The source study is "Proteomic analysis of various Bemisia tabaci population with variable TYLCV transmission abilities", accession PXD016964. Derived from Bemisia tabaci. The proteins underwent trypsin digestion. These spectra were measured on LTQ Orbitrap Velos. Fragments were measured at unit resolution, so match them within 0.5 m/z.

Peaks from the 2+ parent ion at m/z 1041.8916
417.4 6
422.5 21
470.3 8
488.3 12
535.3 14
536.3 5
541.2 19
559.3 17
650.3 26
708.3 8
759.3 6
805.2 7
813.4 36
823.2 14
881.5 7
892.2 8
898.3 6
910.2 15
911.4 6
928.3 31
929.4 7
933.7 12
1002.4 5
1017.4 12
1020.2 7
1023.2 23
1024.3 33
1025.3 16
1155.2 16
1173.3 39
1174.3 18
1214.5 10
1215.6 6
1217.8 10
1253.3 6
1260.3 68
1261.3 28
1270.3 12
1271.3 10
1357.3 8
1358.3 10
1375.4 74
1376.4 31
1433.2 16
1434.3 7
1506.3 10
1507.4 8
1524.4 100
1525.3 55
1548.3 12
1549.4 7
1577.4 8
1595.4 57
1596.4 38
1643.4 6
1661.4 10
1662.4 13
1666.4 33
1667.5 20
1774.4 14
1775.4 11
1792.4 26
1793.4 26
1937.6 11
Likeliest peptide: TDAEAAC[Methylthio]DSMNDYDLMGSK
Probability: 99%
Monoisotopic mass: 2081.7686 Da
Matched intensity: 84%
Cleavages seen: 14 of 18
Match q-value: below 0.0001
Protein match: RRM domain-containing protein (BEMITA_LOCUS11340, A0A9P0F8W3)
Residues: 69-87
Neutral mass: 2081.769 Da
Fragment annotation: b(5)-H2O (470.3); y(5) (535.3); y(5) M+1 (536.3); b(6)-H2O (541.2); b(6) (559.3); y(6) (650.3); b(7) (708.3); b(8)-H2O (805.2); y(7) (813.4); b(8) (823.2); b(9)-H2O (892.2); y(16)++ (898.3); b(9) (910.2); y(8) (928.3); y(8) M+1 (929.4); y(17)++ (933.7); b(10)-H2O (1023.2); b(11) (1155.2); y(10) (1173.3); y(10) M+1 (1174.3); b(12)-NH3 (1253.3); y(11) (1260.3); y(11) M+1 (1261.3); b(12) (1270.3); b(12) M+1 (1271.3); y(12)-H2O (1357.3); y(12)-NH3 (1358.3); y(12) (1375.4); y(12) M+1 (1376.4); b(13) (1433.2); b(13) M+1 (1434.3); y(13)-H2O (1506.3); y(13)-H2O M+1 (1507.4); y(13) (1524.4); y(13) M+1 (1525.3); b(14) (1548.3); b(14) M+1 (1549.4); y(14)-H2O (1577.4); y(14) (1595.4); y(14) M+1 (1596.4); b(15)-H2O (1643.4); b(15) (1661.4); y(15) (1666.4); y(15) M+1 (1667.5); b(16)-H2O (1774.4); b(16) (1792.4); b(16) M+1 (1793.4)